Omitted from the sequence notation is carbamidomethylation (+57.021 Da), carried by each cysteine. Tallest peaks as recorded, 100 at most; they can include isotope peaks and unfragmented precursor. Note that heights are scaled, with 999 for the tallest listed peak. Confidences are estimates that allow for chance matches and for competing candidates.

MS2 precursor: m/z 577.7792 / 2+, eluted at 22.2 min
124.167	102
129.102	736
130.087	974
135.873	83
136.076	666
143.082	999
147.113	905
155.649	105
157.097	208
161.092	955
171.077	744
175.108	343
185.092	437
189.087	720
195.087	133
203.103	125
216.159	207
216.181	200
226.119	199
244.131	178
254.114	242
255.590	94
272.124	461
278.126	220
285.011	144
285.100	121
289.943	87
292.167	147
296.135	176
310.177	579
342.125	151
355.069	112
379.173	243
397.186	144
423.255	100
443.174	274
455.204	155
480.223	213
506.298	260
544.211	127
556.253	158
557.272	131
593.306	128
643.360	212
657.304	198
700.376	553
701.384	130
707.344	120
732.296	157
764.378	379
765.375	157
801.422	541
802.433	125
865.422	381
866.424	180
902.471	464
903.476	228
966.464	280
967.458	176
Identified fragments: 147.11: y1 +K, 310.18: y2 +Y, 423.26: y3 +I, 707.34: y5 +HM[+15.9949], 764.38: y6 +G, 865.42: y7 +T, 966.46: y8 +T, 189.09: b2 +ST, 732.30: b7, 129.10: y1-H2O, 130.09: y1-NH3, 292.17: y2-H2O, 506.30: y4-CH4SO, 643.36: y5-CH4SO, 700.38: y6-CH4SO, 801.42: y7-CH4SO, 902.47: y8-CH4SO, 171.08: b2-H2O, 272.12: b3-H2O, 161.09: a2, 175.11: internal TT-CO, 185.09: internal TT-H2O, 195.09: internal GH, 203.10: internal TT, 278.13: internal TGH-H2O, 285.10: internal HM[+15.9949], 296.14: internal TGH, 342.13: internal GHM[+15.9949], 397.19: internal TTGH, 455.20: internal GHM[+15.9949]I, 136.08: Imm-Y, 701.38: y6-CH4SO iso1, 765.38: y6 iso1, 802.43: y7-CH4SO iso1, 866.42: y7 iso1, 903.48: y8-CH4SO iso1
Interpretation: STTTGHM[+15.9949]IYK
Posterior probability: 0.98
PTMs: oxidation on M7
Theoretical neutral mass: 1153.5438 Da
Cleavages seen: 7 of 9

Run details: Derived from Aspergillus fumigatus CEA10. Conditions of this sample: strain: CEA10; extract: SDS buffer extract. Proteolysis was carried out with trypsin. Mass spectrometer used: Q Exactive HF.